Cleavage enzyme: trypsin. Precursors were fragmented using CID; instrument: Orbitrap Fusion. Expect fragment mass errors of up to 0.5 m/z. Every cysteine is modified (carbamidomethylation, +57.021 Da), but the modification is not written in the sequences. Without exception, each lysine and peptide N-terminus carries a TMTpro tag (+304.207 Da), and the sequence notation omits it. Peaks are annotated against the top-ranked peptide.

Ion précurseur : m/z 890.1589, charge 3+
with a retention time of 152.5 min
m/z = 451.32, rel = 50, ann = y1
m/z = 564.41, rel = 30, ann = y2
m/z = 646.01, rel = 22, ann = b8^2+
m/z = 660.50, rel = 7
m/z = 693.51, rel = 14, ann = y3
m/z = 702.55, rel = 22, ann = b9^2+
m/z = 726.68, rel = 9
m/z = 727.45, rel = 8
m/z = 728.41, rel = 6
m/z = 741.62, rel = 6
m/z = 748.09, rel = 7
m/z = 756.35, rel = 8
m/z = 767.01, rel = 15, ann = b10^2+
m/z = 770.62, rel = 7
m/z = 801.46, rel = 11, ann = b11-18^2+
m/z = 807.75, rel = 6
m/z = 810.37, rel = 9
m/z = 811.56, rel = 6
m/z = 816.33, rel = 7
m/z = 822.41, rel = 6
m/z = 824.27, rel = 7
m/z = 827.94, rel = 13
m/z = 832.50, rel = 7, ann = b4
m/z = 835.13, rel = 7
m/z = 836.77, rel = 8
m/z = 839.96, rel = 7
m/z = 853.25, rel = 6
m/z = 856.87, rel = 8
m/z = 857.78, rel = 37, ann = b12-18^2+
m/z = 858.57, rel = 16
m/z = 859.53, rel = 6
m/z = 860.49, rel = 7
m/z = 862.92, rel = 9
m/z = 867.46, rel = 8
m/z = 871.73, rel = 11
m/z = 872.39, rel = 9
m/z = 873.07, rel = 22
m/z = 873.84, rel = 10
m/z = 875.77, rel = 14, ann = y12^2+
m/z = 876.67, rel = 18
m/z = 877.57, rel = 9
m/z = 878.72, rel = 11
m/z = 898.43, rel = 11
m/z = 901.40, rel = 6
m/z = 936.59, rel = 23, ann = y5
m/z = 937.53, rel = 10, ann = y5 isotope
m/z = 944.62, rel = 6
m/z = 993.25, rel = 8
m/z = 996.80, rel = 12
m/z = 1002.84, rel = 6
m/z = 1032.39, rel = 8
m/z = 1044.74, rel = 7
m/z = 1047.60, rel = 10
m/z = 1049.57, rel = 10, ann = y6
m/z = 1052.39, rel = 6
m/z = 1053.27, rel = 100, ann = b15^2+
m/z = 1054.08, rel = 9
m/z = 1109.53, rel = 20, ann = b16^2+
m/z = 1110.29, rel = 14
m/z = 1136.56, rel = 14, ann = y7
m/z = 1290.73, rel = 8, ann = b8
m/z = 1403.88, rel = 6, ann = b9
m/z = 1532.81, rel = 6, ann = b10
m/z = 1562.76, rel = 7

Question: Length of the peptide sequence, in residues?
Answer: Residues: 17.

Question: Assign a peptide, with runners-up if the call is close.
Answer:
1. WIDISLEEIESIDQEIK: 0.99

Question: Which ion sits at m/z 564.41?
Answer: The peak at m/z 564.41 comes from y2, that is, the last 2 residues (IK), charge 1+.

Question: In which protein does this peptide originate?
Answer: Immunoglobulin-binding protein 1 family member C (IGBP1C, A0A1W2PR95), residues 202 to 218 (other genes whose proteins hold it: 1).

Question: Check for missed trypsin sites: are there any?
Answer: Missed sites: 0.